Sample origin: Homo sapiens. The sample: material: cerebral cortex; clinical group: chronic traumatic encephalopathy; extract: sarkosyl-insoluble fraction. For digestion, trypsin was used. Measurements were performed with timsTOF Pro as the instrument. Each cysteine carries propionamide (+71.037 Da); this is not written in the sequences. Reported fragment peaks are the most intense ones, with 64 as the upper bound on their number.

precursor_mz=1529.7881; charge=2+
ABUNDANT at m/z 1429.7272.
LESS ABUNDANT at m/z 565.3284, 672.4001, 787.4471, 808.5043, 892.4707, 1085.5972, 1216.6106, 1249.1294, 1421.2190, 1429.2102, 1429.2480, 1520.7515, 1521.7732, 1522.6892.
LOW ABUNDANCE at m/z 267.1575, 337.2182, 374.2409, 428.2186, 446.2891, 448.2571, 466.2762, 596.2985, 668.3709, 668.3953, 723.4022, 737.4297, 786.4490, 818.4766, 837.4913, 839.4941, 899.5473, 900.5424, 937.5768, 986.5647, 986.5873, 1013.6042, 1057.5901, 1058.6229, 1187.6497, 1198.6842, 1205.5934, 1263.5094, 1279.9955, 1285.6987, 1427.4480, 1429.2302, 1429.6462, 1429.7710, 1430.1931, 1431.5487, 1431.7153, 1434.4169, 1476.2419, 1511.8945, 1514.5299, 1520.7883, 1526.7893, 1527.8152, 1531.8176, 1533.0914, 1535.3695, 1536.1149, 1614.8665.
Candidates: none found